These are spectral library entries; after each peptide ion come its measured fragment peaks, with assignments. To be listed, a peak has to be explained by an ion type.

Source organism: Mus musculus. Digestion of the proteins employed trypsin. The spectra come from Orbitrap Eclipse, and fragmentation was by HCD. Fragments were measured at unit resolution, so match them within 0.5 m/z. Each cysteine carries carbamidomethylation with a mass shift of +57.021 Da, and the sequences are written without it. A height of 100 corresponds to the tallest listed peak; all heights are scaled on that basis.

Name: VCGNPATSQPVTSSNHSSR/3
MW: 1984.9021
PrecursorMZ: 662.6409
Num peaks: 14
232.13 8 a2
260.07 28 b2
527.31 27 y10-H2O++
536.29 44 y10++
644.23 54 y12++
729.92 10 y14++
769.25 21 b8-H2O or y15-H2O++
774.39 17 y7
778.68 49 y15++
863.86 8 y17++
875.31 20 y8
915.46 10 b9
1071.51 100 y10
1072.60 9 y10 M+1
Match confidence: 99%